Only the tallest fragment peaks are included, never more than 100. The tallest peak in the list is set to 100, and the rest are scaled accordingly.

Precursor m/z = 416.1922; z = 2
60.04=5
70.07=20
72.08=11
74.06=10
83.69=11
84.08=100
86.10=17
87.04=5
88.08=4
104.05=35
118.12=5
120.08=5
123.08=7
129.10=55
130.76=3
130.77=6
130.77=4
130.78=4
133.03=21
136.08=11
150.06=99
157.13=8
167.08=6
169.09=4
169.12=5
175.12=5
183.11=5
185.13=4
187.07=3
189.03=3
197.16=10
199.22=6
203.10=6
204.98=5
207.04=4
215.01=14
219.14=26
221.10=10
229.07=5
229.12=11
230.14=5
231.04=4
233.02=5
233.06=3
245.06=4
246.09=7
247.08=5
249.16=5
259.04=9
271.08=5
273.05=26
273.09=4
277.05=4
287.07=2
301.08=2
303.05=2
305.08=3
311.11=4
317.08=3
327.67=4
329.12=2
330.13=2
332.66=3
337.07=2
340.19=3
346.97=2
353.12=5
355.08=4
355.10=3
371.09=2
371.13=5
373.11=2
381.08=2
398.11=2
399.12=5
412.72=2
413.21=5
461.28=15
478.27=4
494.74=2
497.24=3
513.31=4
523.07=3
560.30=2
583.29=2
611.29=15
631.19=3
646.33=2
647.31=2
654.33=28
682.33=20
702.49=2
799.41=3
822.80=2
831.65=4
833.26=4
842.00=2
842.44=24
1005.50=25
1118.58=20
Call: GPRGEGGAM
Certainty: good
Chemical formula: C32H54N12O12S
Precursor error: -0.8 ppm
Explained intensity: 25%
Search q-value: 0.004
Residues whose order the peaks leave open: G1-E5
Peak assignments:
y(1)	150.06
M immonium	104.05
a(8)	654.33
b(8)	682.33
P immonium	70.07
b(7)	611.29
y(2)	221.10
b(5)	497.24
b(8)-H2O 2+	332.66
a(7)	583.29

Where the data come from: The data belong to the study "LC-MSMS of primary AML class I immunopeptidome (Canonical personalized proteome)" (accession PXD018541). The biological material was derived from Homo sapiens. Conditions of this sample: material: leukemic blasts; clinical group: acute myeloid leukemia; extract: MHC class I peptides. Protease digestion: not performed. Instrument used: Q Exactive HF.